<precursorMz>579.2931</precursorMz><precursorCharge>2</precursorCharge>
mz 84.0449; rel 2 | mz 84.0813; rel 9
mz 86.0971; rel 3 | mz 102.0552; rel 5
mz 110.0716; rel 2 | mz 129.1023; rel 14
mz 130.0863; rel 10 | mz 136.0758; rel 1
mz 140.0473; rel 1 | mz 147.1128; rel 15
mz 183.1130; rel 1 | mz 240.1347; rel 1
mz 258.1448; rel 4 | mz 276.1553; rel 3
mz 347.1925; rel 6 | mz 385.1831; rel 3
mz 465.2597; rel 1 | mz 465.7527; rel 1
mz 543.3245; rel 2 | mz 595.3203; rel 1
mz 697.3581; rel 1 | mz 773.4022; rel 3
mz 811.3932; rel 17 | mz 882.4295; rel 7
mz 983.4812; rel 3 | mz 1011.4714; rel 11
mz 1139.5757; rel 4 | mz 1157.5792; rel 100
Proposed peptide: [+42.0106]-GERPLTDAEK
Estimated probability: 0.99
PTMs: acetylation on the N-terminus
Molecular formula: C48H80N14O19
Error: -0.7 ppm
Matched intensity: 93%
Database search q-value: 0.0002
From protein: Alpha-1,4 glucan phosphorylase (NEMVEDRAFT_v1g246875, A7SR65)
Residues: 2-11
Taxon: Nematostella vectensis
Neutral mass: 1156.572 Da
Order taken from the database: G1-E2, P4-L5, T6-D7
Identified fragments: precursor = 1157.5792 | b7 = 811.3932 | y1 = 147.1128 | y1-H2O = 129.1023 | b9 = 1011.4714 | y1-NH3 = 130.0863 | imm K-NH3 = 84.0813 | b8 = 882.4295 | y3 = 347.1925 | imm E = 102.0552 | y2-H2O = 258.1448 | imm L/I = 86.0971 | b3 = 385.1831 | y7 = 773.4022 | y2 = 276.1553 | a9 = 983.4812 | imm E-H2O = 84.0449 | b5 = 595.3203 | y8++ = 465.2597

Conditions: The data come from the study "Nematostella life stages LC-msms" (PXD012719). This sample is of Nematostella vectensis origin. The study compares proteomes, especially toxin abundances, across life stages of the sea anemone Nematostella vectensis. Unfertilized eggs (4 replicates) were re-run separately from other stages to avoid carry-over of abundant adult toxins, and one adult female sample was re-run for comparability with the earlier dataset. The protease here was trypsin. The data come from Q Exactive. The software merged each recognised isotope cluster into one peak at charge 1.